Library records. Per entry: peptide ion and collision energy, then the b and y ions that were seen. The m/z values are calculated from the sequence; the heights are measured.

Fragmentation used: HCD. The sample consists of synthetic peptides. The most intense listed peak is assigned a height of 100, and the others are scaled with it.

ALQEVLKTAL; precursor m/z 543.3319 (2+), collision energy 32
132.102 49 y1
185.128 53 b2
203.139 23 y2
304.187 10 y3
313.187 36 b3
322.721 5 y6(2+)
432.282 77 y4
442.266 100 b8(2+)
451.271 5 y8(2+)
507.813 2 y9(2+)
541.298 20 b5
545.366 64 y5
644.434 38 y6
654.382 13 b6
773.477 46 y7
782.477 3 b7
883.525 28 b8
901.535 21 y8
954.562 8 b9

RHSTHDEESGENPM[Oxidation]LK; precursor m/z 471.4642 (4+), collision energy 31
147.113 37 y1
252.646 32 y4(2+)
260.197 13 y2
288.463 3 b7(3+)
294.167 10 b2
310.157 3 b5(2+)
367.670 56 b6(2+)
381.199 3 b3
407.232 10 y3
432.191 54 b7(2+)
482.247 11 b4
496.713 61 b8(2+)
504.285 100 y4
540.229 26 b9(2+)
568.739 64 b10(2+)
618.328 19 y5
633.261 31 b11(2+)
690.282 6 b12(2+)
734.333 24 b6
863.375 6 b7

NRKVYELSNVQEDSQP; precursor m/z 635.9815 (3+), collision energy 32
116.071 100 y1
244.129 2 y2
271.151 4 b2
395.714 2 b6(2+)
399.246 2 b3
452.256 4 b7(2+)
495.772 5 b8(2+)
498.315 8 b4
552.793 36 b9(2+)
602.328 31 b10(2+)
661.378 6 b5
666.357 28 b11(2+)
730.878 13 b12(2+)
788.392 29 b13(2+)
790.421 10 b6
831.908 13 b14(2+)
895.937 9 b15(2+)
896.447 7 y15(2+)
903.505 11 b7
990.537 6 b8
1104.580 7 b9
1203.648 12 b10
1331.707 3 b11

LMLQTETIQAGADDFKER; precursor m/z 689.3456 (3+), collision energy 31
175.119 17 y1
245.132 100 b2
290.166 3 y4(2+)
304.162 10 y2
347.680 3 y5(2+)
358.216 13 b3
405.193 3 y6(2+)
432.257 8 y3
440.712 5 y7(2+)
469.222 13 y8(2+)
486.274 4 b4
504.741 16 y9(2+)
568.770 18 y10(2+)
579.325 25 y4
587.322 3 b5
625.312 17 y11(2+)
675.836 24 y12(2+)
694.352 22 y5
716.365 2 b6
740.357 20 y13(2+)
790.881 74 y14(2+)
809.379 21 y6
817.412 5 b7
854.910 29 y15(2+)
880.416 14 y7
911.453 52 y16(2+)
930.496 2 b8
937.437 84 y8
976.973 9 y17(2+)
1008.474 80 y9
1136.533 51 y10
1249.617 15 y11
1350.665 13 y12
1479.707 4 y13
1580.755 6 y14

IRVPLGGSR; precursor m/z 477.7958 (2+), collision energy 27
175.119 33 y1
270.192 39 b2
293.669 12 y6(2+)
343.203 8 y7(2+)
369.261 22 b3
376.194 6 y4
421.254 12 y8(2+)
579.398 13 b5
586.331 100 y6
636.419 8 b6
685.399 99 y7
693.441 12 b7
780.473 31 b8

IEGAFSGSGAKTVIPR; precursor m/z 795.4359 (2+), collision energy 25
175.119 5 y1
243.134 12 b2
272.172 36 y2
300.155 17 b3
371.193 20 b4
385.256 17 y3
464.782 1 y9(2+)
484.324 6 y4
493.293 4 y10(2+)
518.261 8 b5
536.809 15 y11(2+)
585.372 17 y5
605.293 3 b6
610.343 37 y12(2+)
645.862 14 y13(2+)
662.314 2 b7
674.373 100 y14(2+)
713.467 10 y6
738.894 39 y15(2+)
749.346 3 b8
784.504 5 y7
841.525 18 y8
877.405 5 b10
928.557 12 y9
985.579 35 y10
1005.500 4 b11
1072.611 54 y11
1106.548 3 b12
1205.616 8 b13
1219.679 23 y12
1318.700 13 b14
1347.738 10 y14

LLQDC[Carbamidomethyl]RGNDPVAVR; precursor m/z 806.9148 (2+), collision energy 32
175.119 11 y1
227.175 1 b2
274.187 1 y2
345.224 2 y3
536.746 1 b9(2+)
541.346 100 y5
572.288 29 y10(2+)
634.806 1 b11(2+)
670.325 1 b12(2+)
786.393 2 b6
827.437 4 y8
1072.484 79 b9
1339.642 1 b12
1438.711 2 b13